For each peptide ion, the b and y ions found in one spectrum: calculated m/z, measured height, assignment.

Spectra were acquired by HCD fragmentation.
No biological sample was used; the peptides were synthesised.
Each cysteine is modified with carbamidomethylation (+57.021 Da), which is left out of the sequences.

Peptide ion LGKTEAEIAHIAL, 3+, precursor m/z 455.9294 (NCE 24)
- 132.10/53 (y1)
- 171.11/4 (b2)
- 203.14/23 (y2)
- 265.15/3 (b5^2)
- 299.21/4 (b3)
- 300.67/17 (b6^2)
- 316.22/5 (y3)
- 319.21/15 (y6^2)
- 365.19/28 (b7^2)
- 383.73/1 (y7^2)
- 400.26/2 (b4)
- 419.25/2 (y8^2)
- 421.73/4 (b8^2)
- 453.28/11 (y4)
- 457.25/1 (b9^2)
- 524.32/49 (y5)
- 525.78/100 (b10^2)
- 529.30/9 (b5)
- 582.32/41 (b11^2)
- 598.34/7 (y11^2)
- 600.34/25 (b6)
- 617.84/89 (b12^2)
- 626.85/85 (y12^2)
- 637.40/39 (y6)
- 729.38/37 (b7)
- 766.45/11 (y7)
- 837.48/3 (y8)
- 842.46/1 (b8)
- 913.50/8 (b9)
- 966.53/1 (y9)
- 1050.56/2 (b10)
- 1067.57/4 (y10)

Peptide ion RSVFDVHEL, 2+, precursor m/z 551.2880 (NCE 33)
- 132.10/3 (y1)
- 244.14/2 (b2)
- 261.14/1 (y2)
- 303.16/1 (b5^2)
- 343.21/1 (b3)
- 380.19/1 (y6^2)
- 398.20/13 (y3)
- 421.22/40 (b7^2)
- 485.74/25 (b8^2)
- 490.28/2 (b4)
- 497.27/9 (y4)
- 605.30/100 (b5)
- 704.37/87 (b6)
- 759.37/1 (y6)
- 841.43/11 (b7)
- 945.47/1 (y8)
- 970.47/1 (b8)

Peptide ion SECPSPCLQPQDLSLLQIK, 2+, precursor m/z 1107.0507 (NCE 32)
- 217.08/5 (b2)
- 260.20/6 (y2)
- 377.11/25 (b3)
- 388.26/7 (y3)
- 501.34/12 (y4)
- 701.46/8 (y6)
- 814.54/7 (y7)
- 826.96/29 (y14^2)
- 919.00/16 (y16^2)
- 999.01/15 (y17^2)
- 1059.42/6 (b9)
- 1154.68/100 (y10)
- 1282.74/5 (y11)
- 1395.82/5 (y12)
- 1652.90/19 (y14)

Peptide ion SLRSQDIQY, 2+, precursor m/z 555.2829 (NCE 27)
- 182.08/34 (y1)
- 201.12/6 (b2)
- 310.14/19 (y2)
- 344.17/21 (b6^2)
- 357.22/4 (b3)
- 400.72/16 (b7^2)
- 423.22/1 (y3)
- 444.26/1 (b4)
- 464.75/11 (b8^2)
- 538.25/1 (y4)
- 572.32/10 (b5)
- 687.34/100 (b6)
- 800.43/96 (b7)
- 909.44/3 (y7)
- 928.48/46 (b8)

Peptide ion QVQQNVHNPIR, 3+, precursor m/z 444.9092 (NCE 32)
- 175.12/37 (y1)
- 193.13/4 (y3^2)
- 228.13/11 (b2)
- 250.15/1 (y4^2)
- 288.20/5 (y2)
- 318.68/45 (y5^2)
- 356.19/3 (b3)
- 368.22/16 (y6^2)
- 385.26/100 (y3)
- 425.24/13 (y7^2)
- 489.27/9 (y8^2)
- 499.30/100 (y4)
- 553.30/10 (y9^2)
- 602.83/3 (y10^2)
- 636.36/93 (y5)
- 735.43/16 (y6)
- 849.47/21 (y7)
- 977.53/5 (y8)

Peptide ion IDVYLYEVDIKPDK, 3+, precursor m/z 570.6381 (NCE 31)
- 147.11/15 (y1)
- 229.12/100 (b2)
- 262.14/8 (y2)
- 300.69/3 (y5^2)
- 328.19/32 (b3)
- 359.19/78 (y3)
- 407.74/9 (y7^2)
- 472.26/4 (y8^2)
- 487.29/33 (y4)
- 491.25/25 (b4)
- 553.79/39 (y9^2)
- 600.37/30 (y5)
- 604.33/3 (b5)
- 610.33/38 (y10^2)
- 691.86/42 (y11^2)
- 715.40/50 (y6)
- 741.40/21 (y12^2)
- 767.40/2 (b6)
- 798.91/21 (y13^2)
- 814.47/60 (y7)
- 943.51/63 (y8)
- 1106.57/89 (y9)
- 1219.66/28 (y10)
- 1382.72/4 (y11)